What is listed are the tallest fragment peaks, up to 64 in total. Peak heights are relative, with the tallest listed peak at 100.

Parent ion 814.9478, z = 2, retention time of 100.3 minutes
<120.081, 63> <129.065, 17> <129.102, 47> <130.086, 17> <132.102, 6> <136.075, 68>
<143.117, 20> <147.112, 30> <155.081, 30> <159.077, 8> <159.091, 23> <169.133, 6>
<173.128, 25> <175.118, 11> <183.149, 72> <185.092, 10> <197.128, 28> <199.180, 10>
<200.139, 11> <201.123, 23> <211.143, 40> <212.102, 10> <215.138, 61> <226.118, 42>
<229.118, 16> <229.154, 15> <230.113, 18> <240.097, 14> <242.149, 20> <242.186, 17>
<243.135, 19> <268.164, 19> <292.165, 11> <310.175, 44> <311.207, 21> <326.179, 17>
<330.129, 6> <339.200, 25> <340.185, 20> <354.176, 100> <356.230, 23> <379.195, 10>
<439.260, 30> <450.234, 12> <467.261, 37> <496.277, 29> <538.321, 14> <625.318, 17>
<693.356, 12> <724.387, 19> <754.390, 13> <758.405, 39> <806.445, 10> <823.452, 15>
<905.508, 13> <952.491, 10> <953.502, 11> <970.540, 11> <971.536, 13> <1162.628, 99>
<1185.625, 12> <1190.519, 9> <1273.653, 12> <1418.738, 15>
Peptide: LPGAQPLEVVESVYK, probability 99%
Modifications: none | Calculated mass: 1627.8821 Da | Explained intensity: 69% | Bonds covered: 12 of 14 | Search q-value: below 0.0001 | Order not fixed by the main ion series: P6-L7, S12-V13
Identified fragments:
<120.081, 63>[none] <129.065, 17>[internal GA] <129.102, 47>[y1-H2O] <130.086, 17>[y1-NH3] <132.102, 6>[none] <136.075, 68>[imm. Y]
<143.117, 20>[none] <147.112, 30>[y1] <155.081, 30>[internal PG] <159.077, 8>[none] <159.091, 23>[none] <169.133, 6>[none]
<173.128, 25>[none] <175.118, 11>[none] <183.149, 72>[a2] <185.092, 10>[none] <197.128, 28>[none] <199.180, 10>[none]
<200.139, 11>[none] <201.123, 23>[internal EV-CO] <211.143, 40>[b2] <212.102, 10>[none] <215.138, 61>[internal LE-CO] <226.118, 42>[internal QP]
<229.118, 16>[internal EV] <229.154, 15>[none] <230.113, 18>[none] <240.097, 14>[none] <242.149, 20>[none] <242.186, 17>[none]
<243.135, 19>[internal LE] <268.164, 19>[b3] <292.165, 11>[y2-H2O] <310.175, 44>[y2] <311.207, 21>[a4] <326.179, 17>[none]
<330.129, 6>[none] <339.200, 25>[b4] <340.185, 20>[internal PLE] <354.176, 100>[internal PGAQ] <356.230, 23>[none] <379.195, 10>[none]
<439.260, 30>[none] <450.234, 12>[b5-NH3] <467.261, 37>[b5] <496.277, 29>[y4] <538.321, 14>[internal PLEVV] <625.318, 17>[y5]
<693.356, 12>[none] <724.387, 19>[y6] <754.390, 13>[none] <758.405, 39>[y14++] <806.445, 10>[b8] <823.452, 15>[y7]
<905.508, 13>[b9] <952.491, 10>[y8] <953.502, 11>[y8 13C] <970.540, 11>[none] <971.536, 13>[none] <1162.628, 99>[y10]
<1185.625, 12>[none] <1190.519, 9>[none] <1273.653, 12>[y11-NH3] <1418.738, 15>[y13]

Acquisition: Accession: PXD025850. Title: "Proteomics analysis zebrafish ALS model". The sample was obtained from Danio rerio. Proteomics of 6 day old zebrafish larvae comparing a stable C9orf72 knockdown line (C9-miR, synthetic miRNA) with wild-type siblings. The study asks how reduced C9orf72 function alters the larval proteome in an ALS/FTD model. The protein sample was treated with trypsin for digestion. Recorded on Q Exactive.